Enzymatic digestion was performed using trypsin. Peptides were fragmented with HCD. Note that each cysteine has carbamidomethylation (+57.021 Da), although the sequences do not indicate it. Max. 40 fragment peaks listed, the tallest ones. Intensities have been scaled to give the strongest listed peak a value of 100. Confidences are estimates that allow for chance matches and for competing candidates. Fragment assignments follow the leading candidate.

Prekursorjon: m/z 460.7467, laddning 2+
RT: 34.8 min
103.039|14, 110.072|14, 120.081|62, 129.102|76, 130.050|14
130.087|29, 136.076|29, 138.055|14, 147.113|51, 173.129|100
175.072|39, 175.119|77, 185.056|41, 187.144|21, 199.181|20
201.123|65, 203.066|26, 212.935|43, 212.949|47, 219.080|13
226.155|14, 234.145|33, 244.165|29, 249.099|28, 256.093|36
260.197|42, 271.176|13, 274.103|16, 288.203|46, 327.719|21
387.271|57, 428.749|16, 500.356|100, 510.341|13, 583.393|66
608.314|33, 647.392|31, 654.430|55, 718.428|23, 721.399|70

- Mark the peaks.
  [(175.12, "y1 +R"), (288.20, "y2 +L"), (387.27, "y3 +V"), (500.36, "y4 +L"), (647.39, "y5 +M(+15.99)"), (718.43, "y6 +A"), (203.07, "b2 +DS"), (274.10, "b3 +A"), (271.18, "y2-NH3"), (583.39, "y5-CH4SO"), (654.43, "y6-CH4SO"), (185.06, "b2-H2O"), (256.09, "b3-H2O"), (175.07, "a2"), (428.75, "prec-CH4SO(2+)")]

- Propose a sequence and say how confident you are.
  DSAM(+15.99)LVLR [99%]

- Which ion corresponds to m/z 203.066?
  For m/z 203.066, the assignment is b2: the first 2 residues (DS), charge 1+.

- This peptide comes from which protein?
  Nucleoporin NUP188 (NUP188, Q5SRE5, Homo sapiens), residues 997 to 1004.

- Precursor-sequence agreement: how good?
  m/z calculated: 460.7471. Resulting error: -0.9 ppm.

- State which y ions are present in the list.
  y1, y2, y3, y4, y5 and y6.